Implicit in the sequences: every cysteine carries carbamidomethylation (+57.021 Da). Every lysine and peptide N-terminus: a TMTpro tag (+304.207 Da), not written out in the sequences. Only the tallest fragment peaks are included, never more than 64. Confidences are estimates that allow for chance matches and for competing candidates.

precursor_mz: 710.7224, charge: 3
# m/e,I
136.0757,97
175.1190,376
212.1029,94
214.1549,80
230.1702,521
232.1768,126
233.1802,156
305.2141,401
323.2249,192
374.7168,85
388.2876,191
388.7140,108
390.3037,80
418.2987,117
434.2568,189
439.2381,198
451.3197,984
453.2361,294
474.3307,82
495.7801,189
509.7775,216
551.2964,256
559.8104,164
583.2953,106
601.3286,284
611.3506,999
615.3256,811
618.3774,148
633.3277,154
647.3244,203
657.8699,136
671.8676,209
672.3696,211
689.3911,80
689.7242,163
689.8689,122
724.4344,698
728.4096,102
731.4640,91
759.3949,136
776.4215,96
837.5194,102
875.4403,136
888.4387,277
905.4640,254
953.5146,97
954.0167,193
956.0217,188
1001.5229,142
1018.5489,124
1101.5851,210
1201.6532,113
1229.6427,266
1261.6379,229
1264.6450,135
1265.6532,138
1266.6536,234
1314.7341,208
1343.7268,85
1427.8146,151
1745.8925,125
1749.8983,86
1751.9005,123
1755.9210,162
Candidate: ERGEELM[+15.9949]QILCK
Confidence: confident
Modified residues: oxidation on M7 | Molecular formula: C78[13C]14H158N20[15N]4O28S2 | Precursor mass error: -0.8 ppm | Intensity explained: 44% | Cleavages seen: 9 of 11 | From protein: CD34 antigen (Predicted) (Cd34, A0A0G2K983) | Observed mass: 2129.145 Da
Explained peaks: 305.2141: whole tag | 388.7140: b4(2+) | 434.2568: b1 | 451.3197: y1 | 453.2361: b5(2+) | 509.7775: b6(2+) | 583.2953: b7(2+) | 611.3506: y2 | 647.3244: b8(2+) | 689.3911: precursor-CH4SO(3+) | 689.7242: precursor-CH4SO(3+) isotope | 724.4344: y3 | 759.3949: b4-NH3 | 776.4215: b4 | 837.5194: y4 | 888.4387: b5-NH3 | 905.4640: b5 | 1001.5229: b6-NH3 | 1018.5489: b6 | 1101.5851: b7-CH4SO | 1229.6427: b8-CH4SO

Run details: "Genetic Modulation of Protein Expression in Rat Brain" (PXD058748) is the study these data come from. Sample origin: Rattus norvegicus. Sample details: material: whole brain. Proteins were digested with trypsin. MS2 spectra: HCD, acquired on Orbitrap Fusion.